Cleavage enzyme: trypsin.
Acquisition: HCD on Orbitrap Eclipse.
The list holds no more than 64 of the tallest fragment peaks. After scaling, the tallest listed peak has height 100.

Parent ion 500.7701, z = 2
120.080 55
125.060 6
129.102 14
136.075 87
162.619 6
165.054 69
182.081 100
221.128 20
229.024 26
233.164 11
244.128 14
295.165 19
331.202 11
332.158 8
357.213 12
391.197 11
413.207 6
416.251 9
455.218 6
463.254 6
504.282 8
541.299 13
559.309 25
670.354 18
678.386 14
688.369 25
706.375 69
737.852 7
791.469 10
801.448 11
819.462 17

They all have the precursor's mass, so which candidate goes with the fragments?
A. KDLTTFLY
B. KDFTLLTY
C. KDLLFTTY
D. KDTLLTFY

Choice A (KDLTTFLY). Ion matches (b and y): 7 for A, 4 for B, 4 for C and 3 for D.

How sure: confident, 99%
Peaks accounted for: 182.08 y1 | 295.17 y2 | 244.13 b2 | 357.21 b3 | 559.31 b5 | 706.38 b6 | 819.46 b7 | 541.30 b5-H2O | 688.37 b6-H2O | 801.45 b7-H2O | 791.47 a7 | 463.25 int. LTTF | 120.08 imm(F) | 136.08 imm(Y)